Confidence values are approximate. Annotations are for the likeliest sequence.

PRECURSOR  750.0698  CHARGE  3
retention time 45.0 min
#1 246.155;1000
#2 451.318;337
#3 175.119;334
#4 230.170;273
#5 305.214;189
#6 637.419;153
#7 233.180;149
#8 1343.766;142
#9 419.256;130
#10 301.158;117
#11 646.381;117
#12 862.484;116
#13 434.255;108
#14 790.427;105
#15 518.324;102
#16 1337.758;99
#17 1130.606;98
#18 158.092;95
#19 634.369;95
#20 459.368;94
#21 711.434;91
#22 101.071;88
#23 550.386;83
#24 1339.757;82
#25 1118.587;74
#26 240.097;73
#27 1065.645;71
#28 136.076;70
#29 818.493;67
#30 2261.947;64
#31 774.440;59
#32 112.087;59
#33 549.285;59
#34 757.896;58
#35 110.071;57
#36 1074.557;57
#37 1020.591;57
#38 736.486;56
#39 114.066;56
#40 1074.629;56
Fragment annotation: y1 (175.119), y2 (246.155), y10 (1118.587), b1 (419.256), b2 (518.324), b3 (646.381), b4 (774.440), b7 (1130.606), y1-17 (158.092), Imm-Q (101.071), Imm-R-17 (112.087), tag ion (305.214)
Best hit: [TMTpro]-NVQQQLDATSRNITEAR
Assignment confidence: good, 90%
Formula: C86[13C]7H159N29[15N]2O33
Calculated monoisotopic mass: 2247.1892 Da
Error: -0.7 ppm
Explained intensity: 45%
Bond coverage: 7 of 16
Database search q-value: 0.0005
Protein's organism: Homo sapiens
Neutral mass: 2247.188 Da

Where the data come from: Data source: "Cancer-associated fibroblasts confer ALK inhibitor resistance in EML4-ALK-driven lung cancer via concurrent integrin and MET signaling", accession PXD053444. The sample analysed here came from Homo sapiens. Urea lysis, reduction/alkylation, Lys-C digestion, TMTpro 16-plex labelling, pooling, high-pH reversed-phase fractionation into 24 concatenated fractions; nanoLC C18 120-min gradient, Q Exactive HF-X, top-20 DDA. The sample: run type: fraction series; extract: whole proteome (no phospho-enrichment); tmt channels: vehicle (DMSO) or ALK inhibitor (AL1), monoculture or coculture with fibroblasts, 4 replicates each; fraction: 11. The peptide ions were fragmented by HCD.